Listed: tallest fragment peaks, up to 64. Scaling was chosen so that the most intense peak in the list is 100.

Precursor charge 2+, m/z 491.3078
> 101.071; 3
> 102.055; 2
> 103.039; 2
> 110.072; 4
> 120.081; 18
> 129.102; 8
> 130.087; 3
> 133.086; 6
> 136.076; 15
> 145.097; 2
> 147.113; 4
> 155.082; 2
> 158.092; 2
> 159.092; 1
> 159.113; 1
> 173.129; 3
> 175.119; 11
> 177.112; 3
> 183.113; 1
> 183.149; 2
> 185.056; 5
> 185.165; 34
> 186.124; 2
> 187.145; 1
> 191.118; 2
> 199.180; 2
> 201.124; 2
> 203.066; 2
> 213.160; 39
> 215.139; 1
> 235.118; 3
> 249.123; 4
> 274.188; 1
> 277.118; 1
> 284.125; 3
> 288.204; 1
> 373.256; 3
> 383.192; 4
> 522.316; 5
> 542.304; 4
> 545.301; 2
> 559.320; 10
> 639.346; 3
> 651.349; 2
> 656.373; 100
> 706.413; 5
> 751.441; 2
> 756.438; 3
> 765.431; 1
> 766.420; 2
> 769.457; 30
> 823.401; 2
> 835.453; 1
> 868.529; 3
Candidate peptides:
  IVLPGEVVR - 0.99
Elemental formula: C45H80N12O12; Precursor error: -0.8 ppm; Bond coverage: 7 of 8; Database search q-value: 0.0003; Precursor neutral mass: 980.601 Da
Fragment matches:
| m/z | ion |
|---|---|
| 175.12 | y(1) |
| 274.19 | y(2) |
| 373.26 | y(3) |
| 559.32 | y(5) |
| 656.37 | y(6) |
| 769.46 | y(7) |
| 868.53 | y(8) |
| 213.16 | b(2) |
| 158.09 | y(1)-17 |
| 639.35 | y(6)-17 |
| 751.44 | y(7)-18 |
| 185.17 | a(2) |
| 155.08 | PG internal |
| 284.13 | PGE internal |
| 383.19 | PGEV internal |
| 102.06 | Imm-E |

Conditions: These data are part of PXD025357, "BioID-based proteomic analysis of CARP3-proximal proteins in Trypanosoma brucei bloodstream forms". The analysed material came from Trypanosoma brucei. Experimental condition: material: cells; time: bloodstream form. The peptides result from digestion with trypsin. Instrument = Q Exactive. Peaks come from MaxQuant's processed lists, in which most multiply charged fragments are given as 1+.